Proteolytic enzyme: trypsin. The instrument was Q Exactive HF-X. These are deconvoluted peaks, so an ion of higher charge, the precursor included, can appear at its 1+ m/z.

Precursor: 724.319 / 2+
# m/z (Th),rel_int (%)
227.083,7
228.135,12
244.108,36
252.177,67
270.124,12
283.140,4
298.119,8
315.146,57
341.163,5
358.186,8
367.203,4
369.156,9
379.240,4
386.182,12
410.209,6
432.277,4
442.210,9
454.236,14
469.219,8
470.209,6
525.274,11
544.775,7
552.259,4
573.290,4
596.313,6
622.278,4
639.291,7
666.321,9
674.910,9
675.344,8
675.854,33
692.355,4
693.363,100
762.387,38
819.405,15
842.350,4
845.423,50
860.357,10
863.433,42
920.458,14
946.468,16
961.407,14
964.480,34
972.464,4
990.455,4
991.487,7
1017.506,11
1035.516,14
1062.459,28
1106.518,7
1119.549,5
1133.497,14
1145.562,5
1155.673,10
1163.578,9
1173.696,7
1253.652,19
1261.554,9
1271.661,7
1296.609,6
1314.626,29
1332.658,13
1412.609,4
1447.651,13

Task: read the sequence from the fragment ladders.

Precursor (2+) at m/z 724.319: neutral mass 1446.623 Da.

y series, C-terminal end first, starting from the mass of water plus a proton (19.018):
y ion 252.177: +233.159 = a gap, left open
y ion 367.203: +115.026 = D
y ion 454.236: +87.033 = S
y ion 525.274: +71.038 = A
y ion 596.313: +71.039 = A
y ion 693.363: +97.050 = P
y ion 860.357: +166.994 = S(+79.97)
y ion 961.407: +101.050 = T
y ion 1062.459: +101.052 = T
y ion 1133.497: +71.038 = A
y ion 1261.554: +128.057 = a gap, perhaps Q, or A + G
Difference between MH+ and the last y ion: 186.08 = W

b series, N-terminal end first, starting from the mass of a proton (1.007):
b2 244.108: +243.101 = a gap, perhaps D + Q, or E + N, or G + W
b3 315.146: +71.038 = A
b4 386.182: +71.036 = A

Joining the ladders at b 244.108 and y 1261.554: 57.02 = G

That gives WGAATTS[Phospho]PAASD{233.159}; these steps do not settle the rest.

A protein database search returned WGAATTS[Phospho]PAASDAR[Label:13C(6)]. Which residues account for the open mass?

Gap 233.159 -> AR[Label:13C(6)] (233.158)
The whole peptide comes to 1446.624 Da, against 1446.623 measured.

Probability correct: 99%
Fragment matches:
m/z 252.177: y2 +AR[Label:13C(6)]
m/z 367.203: y3 +D
m/z 454.236: y4 +S
m/z 525.274: y5 +A
m/z 596.313: y6 +A
m/z 693.363: y7 +P
m/z 860.357: y8 +S[Phospho]
m/z 961.407: y9 +T
m/z 1062.459: y10 +T
m/z 1133.497: y11 +A
m/z 1261.554: y13 +GA
m/z 244.108: b2 +WG
m/z 315.146: b3 +A
m/z 386.182: b4 +A
m/z 762.387: y8-H3PO4
m/z 842.350: y8-H2O
m/z 863.433: y9-H3PO4
m/z 964.480: y10-H3PO4
m/z 1035.516: y11-H3PO4
m/z 1163.578: y13-H3PO4
m/z 622.278: y13-H2O++
m/z 469.219: b5-H2O
m/z 358.186: a4